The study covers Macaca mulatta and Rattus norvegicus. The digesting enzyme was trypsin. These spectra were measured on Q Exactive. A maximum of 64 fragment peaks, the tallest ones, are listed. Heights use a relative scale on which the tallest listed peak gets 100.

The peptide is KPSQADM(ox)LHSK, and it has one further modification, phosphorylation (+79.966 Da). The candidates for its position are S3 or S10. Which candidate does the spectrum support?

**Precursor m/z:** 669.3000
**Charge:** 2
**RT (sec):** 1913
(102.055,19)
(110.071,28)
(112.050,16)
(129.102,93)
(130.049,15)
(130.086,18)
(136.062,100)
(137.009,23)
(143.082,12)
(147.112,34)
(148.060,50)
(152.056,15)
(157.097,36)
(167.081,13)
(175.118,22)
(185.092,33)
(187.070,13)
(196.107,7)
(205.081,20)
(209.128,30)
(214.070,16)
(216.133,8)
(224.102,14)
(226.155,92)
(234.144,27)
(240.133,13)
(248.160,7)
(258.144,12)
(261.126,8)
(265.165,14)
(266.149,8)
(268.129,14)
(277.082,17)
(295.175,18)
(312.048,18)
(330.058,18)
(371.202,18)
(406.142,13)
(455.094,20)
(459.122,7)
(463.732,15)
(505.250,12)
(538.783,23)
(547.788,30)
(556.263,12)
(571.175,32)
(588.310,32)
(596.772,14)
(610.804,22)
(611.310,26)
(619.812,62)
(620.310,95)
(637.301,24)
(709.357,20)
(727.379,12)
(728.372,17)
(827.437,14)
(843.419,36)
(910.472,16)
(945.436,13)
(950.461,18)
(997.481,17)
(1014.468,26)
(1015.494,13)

Ion evidence (y2 at 234.144, y3 at 371.202 and y8 at 945.436) fits S3, not S10. The residue carrying it is S3: KPS(ph)QADM(ox)LHSK.

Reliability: secure
Assignments: 147.112 (y1), 234.144 (y2), 371.202 (y3), 945.436 (y8), 226.155 (b2), 129.102 (y1-H2O), 130.086 (y1-NH3), 216.133 (y2-H2O), 1014.468 (y9-H3PO4), 556.263 (y10-H3PO4++), 209.128 (b2-NH3), 295.175 (b3-H3PO4), 620.310 (precursor-H3PO4++), 637.301 (precursor-CH4SO++), 110.071 (immonium H)